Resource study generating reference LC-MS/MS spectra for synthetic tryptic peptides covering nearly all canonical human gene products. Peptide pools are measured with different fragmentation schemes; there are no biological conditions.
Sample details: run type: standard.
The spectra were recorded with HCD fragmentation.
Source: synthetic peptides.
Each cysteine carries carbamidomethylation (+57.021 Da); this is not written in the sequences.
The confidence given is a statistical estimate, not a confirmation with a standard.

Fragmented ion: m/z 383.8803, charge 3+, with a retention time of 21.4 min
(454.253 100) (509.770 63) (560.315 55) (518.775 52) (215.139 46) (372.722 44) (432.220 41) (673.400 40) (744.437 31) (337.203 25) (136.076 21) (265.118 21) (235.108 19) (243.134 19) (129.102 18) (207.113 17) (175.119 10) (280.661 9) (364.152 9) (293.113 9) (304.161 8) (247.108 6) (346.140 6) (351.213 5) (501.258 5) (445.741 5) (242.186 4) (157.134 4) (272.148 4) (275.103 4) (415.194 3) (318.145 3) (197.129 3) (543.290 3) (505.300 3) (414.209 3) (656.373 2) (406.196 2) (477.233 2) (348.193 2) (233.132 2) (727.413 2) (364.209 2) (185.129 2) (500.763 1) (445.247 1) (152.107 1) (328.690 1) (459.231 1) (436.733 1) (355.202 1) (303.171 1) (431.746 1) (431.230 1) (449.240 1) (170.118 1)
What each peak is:
m/z 175.119: y1
m/z 304.161: y2
m/z 432.220: y3
m/z 560.315: y4
m/z 280.661: y4^2
m/z 673.400: y5
m/z 337.203: y5^2
m/z 744.437: y6
m/z 372.722: y6^2
m/z 454.253: y7^2
m/z 303.171: y7^3
m/z 518.775: y8^2
m/z 243.134: b2
m/z 406.196: b3
m/z 477.233: b4
m/z 414.209: y3-H2O
m/z 415.194: y3-NH3
m/z 543.290: y4-NH3
m/z 272.148: y4-NH3^2
m/z 656.373: y5-NH3
m/z 328.690: y5-NH3^2
m/z 727.413: y6-NH3
m/z 364.209: y6-NH3^2
m/z 445.247: y7-H2O^2
m/z 445.741: y7-NH3^2
m/z 509.770: y8-H2O^2
m/z 215.139: a2
m/z 449.240: a4
m/z 157.134: AL-CO internal
m/z 185.129: AL internal
m/z 207.113: YA-CO internal
m/z 235.108: YA internal
m/z 242.186: LK internal
m/z 265.118: EY-CO internal
m/z 275.103: EY-H2O internal
m/z 293.113: EY internal
m/z 346.140: EYA-H2O internal
m/z 348.193: YAL internal
m/z 364.152: EYA internal
m/z 136.076: Imm-Y
Candidate: LEYALKQER
Assignment confidence: 0.99
Modified residues: none
Molecular formula: C51H84N14O16
Calculated monoisotopic mass: 1148.6190 Da
Precursor error: +0.1 ppm
Neutral mass: 1148.619 Da
Residues whose order the peaks leave open: none